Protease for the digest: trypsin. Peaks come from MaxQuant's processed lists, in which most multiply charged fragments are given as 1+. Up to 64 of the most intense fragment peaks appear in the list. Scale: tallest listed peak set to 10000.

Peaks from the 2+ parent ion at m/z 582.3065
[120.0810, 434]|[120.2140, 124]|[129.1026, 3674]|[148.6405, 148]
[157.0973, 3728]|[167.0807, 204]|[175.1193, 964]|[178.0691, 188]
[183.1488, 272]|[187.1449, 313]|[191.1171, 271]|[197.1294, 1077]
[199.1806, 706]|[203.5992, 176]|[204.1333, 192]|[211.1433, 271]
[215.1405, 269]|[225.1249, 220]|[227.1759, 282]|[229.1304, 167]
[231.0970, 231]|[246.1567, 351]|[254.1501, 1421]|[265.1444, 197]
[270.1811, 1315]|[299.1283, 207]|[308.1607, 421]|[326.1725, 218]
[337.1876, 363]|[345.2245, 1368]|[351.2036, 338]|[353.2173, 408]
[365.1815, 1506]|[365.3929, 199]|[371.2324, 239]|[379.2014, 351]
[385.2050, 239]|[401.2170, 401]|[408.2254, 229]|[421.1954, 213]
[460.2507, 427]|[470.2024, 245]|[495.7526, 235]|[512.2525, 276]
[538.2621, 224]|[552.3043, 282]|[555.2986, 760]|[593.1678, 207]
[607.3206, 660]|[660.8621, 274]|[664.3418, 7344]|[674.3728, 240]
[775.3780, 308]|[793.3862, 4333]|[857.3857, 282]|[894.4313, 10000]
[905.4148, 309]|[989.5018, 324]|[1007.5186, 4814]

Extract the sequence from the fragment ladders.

A precursor at m/z 582.3065 with charge 2+ means a neutral mass of 1162.598 Da.

y ladder from the C-terminus, baseline water + proton = 19.018:
y1 175.1193: +156.1015 = R
y2 246.1567: +71.0374 = A
y3 345.2245: +99.0678 = V
y4 460.2507: +115.0262 = D
y5 607.3206: +147.0699 = F
y6 664.3418: +57.0212 = G
y7 793.3862: +129.0444 = E
y8 894.4313: +101.0451 = T
y9 1007.5186: +113.0873 = L/I
From the final y ion to the full peptide (MH+): 156.09 = a gap that could be R, or G + V

b-ion ladder, read starting at the N-terminus, from a single proton (1.007):
b? 157.0973: +156.0900 = a gap that could be R, or G + V
b? 270.1811: +113.0838 = L/I
b? 371.2324: +101.0513 = T
b? 989.5018: +618.2694 = an unresolved gap
MH+ less water exceeds the last b ion by 156.09, corresponding to R

Reading, N- to C-terminus: <156.0900>LTEGFDVAR (unresolved stretches are given as masses). I and L are not distinguished.

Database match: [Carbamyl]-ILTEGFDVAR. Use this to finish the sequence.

156.0900 Da is [Carbamyl]-I, whose residues add up to 156.090.
The peptide's calculated mass is 1162.598 Da.

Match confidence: 90%
Assignments:
y1: 175.1193
y2: 246.1567
y3: 345.2245
y4: 460.2507
y5: 607.3206
y6: 664.3418
y7: 793.3862
y8: 894.4313
y9: 1007.5186
b1: 157.0973
b2: 270.1811
b3: 371.2324
b9: 989.5018
y2-NH3: 229.1304
y7-H2O: 775.3780
y9-NH3(2+): 495.7526
b3-H2O: 353.2173
a1: 129.1026
internal LT-CO: 187.1449
internal LT-H2O: 197.1294
internal LT: 215.1405
internal TE: 231.0970
immonium F: 120.0810